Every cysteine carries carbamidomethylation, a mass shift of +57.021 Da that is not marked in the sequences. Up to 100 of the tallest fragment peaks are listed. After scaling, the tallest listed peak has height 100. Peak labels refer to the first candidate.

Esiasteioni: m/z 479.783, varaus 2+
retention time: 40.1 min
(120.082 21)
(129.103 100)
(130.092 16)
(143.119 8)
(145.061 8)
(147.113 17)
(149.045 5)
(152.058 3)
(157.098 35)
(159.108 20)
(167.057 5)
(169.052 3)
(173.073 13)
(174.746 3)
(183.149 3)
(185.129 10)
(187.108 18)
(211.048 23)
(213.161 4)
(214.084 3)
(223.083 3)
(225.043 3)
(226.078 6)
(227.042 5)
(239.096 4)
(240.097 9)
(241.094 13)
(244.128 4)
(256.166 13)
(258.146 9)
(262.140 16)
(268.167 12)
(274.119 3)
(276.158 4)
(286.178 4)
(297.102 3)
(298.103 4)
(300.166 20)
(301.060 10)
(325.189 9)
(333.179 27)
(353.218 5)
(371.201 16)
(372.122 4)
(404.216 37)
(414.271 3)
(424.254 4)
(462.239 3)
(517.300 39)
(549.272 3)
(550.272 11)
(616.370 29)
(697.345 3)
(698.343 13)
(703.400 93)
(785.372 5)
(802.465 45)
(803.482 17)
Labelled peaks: y1 (147.113), y2 (262.140), y3 (333.179), y4 (404.216), y5 (517.300), y6 (616.370), y7 (703.400), y8 (802.465), b2 (157.098), b3 (256.166), y2-H2O (244.128), b4-H2O (325.189), b5-H2O (424.254), a2 (129.103), LA internal (185.129), VS internal (187.108), VL internal (213.161), VVS-H2O internal (268.167), VVS internal (286.178)
Match: GVVSVLAADK (firm, 99%)
Mods: none
Bond coverage: 8 of 9
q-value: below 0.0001
Precursor neutral mass: 957.551 Da

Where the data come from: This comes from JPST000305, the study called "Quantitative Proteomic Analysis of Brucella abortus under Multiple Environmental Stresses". Species: Brucella abortus. The peptides result from digestion with trypsin. The instrument was Q Exactive.